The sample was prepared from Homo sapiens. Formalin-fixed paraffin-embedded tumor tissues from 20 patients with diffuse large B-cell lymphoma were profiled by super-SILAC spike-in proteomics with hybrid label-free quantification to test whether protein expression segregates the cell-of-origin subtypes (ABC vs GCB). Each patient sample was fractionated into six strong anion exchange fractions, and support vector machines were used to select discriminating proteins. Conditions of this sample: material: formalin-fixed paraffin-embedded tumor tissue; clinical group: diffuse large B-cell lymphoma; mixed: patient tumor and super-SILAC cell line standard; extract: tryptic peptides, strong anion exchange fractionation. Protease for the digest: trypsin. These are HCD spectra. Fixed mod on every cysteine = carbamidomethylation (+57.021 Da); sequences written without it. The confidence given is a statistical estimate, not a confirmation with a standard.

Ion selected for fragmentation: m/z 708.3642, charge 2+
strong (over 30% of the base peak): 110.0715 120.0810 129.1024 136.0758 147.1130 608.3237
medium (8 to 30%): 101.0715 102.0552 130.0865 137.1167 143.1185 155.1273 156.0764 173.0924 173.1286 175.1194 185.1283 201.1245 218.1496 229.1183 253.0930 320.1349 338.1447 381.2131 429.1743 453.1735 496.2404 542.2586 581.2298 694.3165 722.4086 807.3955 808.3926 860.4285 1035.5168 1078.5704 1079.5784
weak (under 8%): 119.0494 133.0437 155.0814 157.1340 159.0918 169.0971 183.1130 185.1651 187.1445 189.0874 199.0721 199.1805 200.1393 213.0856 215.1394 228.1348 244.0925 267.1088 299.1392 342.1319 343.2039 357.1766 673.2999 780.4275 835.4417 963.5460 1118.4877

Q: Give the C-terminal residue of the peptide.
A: Lysine (K)

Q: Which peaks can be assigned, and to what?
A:
y1 +K: 147.1130
y2 +A: 218.1496
y3 +Y: 381.2131
y4 +N(+0.98): 496.2404
y6 +LL: 722.4086
y8 +QL: 963.5460
y9 +D: 1078.5704
y10^2 +H: 608.3237
b3 +AEH: 338.1447
b4 +D: 453.1735
b5 +Q: 581.2298
b6 +L: 694.3165
b7 +L: 807.3955
b9 +LN(+0.98): 1035.5168
y1-18: 129.1024
y1-17: 130.0865
y2-18: 200.1393
y2-17: 201.1245
b3-18: 320.1349
a2: 173.0924
int(LN(+0.98)): 229.1183
int(DQ): 244.0925
int(HD): 253.0930
int(EH): 267.1088
int(DQL): 357.1766
immonium Q: 101.0715
immonium E: 102.0552
immonium H: 110.0715
immonium Y: 136.0758
y9+i: 1079.5784

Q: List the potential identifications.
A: AEHDQLLLN(+0.98)YAK (confidence 99%)

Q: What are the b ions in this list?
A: b3, b4, b5, b6, b7 and b9.

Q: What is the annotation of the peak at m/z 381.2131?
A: The m/z 381.2131 peak is y3, meaning the last 3 residues (YAK), charge 1+.

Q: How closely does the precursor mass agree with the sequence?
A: The error is +3.2 ppm, given a calculated m/z of 708.3619.